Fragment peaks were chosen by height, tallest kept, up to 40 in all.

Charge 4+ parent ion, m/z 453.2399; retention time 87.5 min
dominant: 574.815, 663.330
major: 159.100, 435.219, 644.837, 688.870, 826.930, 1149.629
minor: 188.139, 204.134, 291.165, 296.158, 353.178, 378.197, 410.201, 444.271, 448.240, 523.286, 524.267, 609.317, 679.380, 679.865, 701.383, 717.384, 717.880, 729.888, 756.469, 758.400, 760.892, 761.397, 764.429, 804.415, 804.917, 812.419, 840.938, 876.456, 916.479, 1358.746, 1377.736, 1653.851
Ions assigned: z1 (159.100), z2 (296.158), z3 (353.178), z4 (410.201), z5 (523.286), z8 (764.429), z9++ (448.240), z11++ (574.815), z13++ (688.870), z14++ (717.384), z15++ (760.892), z16++ (804.415), c2 (204.134), c3 (291.165), c4 (378.197), c5 (435.219), c7 (663.330), c9 (916.479), c10++ (524.267), c12++ (609.317), c13++ (644.837), c14++ (701.383), c15++ (729.888), c16++ (758.400), c17++ (826.930), z11+H (1149.629), z13+H (1377.736), z14++ isotope (717.880), z15++ isotope (761.397), z16++ isotope (804.917)
First choice: SVSSGDLRPMGIALGGHR
Probability: 99%
Formula: C75H128N26O24S | Cleavages seen: 13 of 17 | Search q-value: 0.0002 | Protein: Ubiquitin carboxyl-terminal hydrolase 21 (Usp21, Q9QZL6) | Organism: Mus musculus | Neutral mass: 1808.930 Da | Order taken from the database: S1-V2, D6-L7, R8-P9, G11-I12

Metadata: The biological source of the sample is Mus musculus. Conditions of this sample: run type: fraction series; strain: C57BL/6; material: hippocampus; extract: synaptosome fraction; treatment: DSSO cross-linking; fraction: SCX fraction 18. Peptides were generated by digestion with trypsin. Peptides were fragmented with ETD and the spectra were recorded on LTQ Orbitrap Elite.